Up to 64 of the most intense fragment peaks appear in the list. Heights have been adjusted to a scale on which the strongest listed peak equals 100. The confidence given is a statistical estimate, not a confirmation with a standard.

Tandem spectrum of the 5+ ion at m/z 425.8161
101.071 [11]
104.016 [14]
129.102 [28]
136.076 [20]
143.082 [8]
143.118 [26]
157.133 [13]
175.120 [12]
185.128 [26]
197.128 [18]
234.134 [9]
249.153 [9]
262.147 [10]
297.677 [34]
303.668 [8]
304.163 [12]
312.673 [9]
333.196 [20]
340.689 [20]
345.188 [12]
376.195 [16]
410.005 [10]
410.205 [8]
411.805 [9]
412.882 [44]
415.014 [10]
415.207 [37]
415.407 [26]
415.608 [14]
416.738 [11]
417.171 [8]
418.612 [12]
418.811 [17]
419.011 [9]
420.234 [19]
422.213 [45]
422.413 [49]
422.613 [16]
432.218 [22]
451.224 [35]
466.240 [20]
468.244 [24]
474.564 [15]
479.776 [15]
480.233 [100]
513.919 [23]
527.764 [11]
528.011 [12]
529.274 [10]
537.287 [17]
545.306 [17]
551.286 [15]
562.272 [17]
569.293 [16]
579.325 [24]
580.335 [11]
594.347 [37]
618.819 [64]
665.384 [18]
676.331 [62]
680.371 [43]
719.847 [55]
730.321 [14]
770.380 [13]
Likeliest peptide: QIKDTTSDYDREKLQER
Probability correct: 99%
Mods: none | Formula: C88H145N27O34 | Theoretical neutral mass: 2124.0447 Da | Bonds covered: 10 of 16 | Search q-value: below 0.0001 | Protein match: Chaperonin GroEL (groEL, B2UKV8) | Location: 351-367 | Measured neutral mass: 2124.044 Da | Stretches of unproven order: Q1-T5, R11-K13
Fragment ions: 480.233 = y_11³⁺; 618.819 = y_9²⁺; 676.331 = y_10²⁺; 719.847 = y_11²⁺; 422.413 = precursor-NH3⁵⁺; 422.213 = precursor-H2O⁵⁺; 412.882 = y_9³⁺; 451.224 = y_10³⁺; 468.244 = b_4-NH3; 513.919 = y_12³⁺; 432.218 = y_3; 136.076 = Y immonium; 545.306 = y_4; 537.287 = y_8²⁺; 569.293 = b_5-NH3; 422.613 = precursor-NH3⁵⁺ 13C; 479.776 = y_7²⁺; 770.380 = y_12²⁺; 175.120 = y_1; 304.163 = y_2; 101.071 = a_1; 529.274 = internal DREK; 234.134 = b_4-H2O²⁺

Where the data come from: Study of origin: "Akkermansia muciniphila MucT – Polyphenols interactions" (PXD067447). Organism of origin: Akkermansia muciniphila ATCC BAA-835. Recorded for this sample: strain: MucT (ATCC BAA-835); material: cells; medium: basal medium; treatment: vehicle control; time: 12 h. The digest was prepared with trypsin. Instrument: Orbitrap Exploris 480; fragmentation: HCD.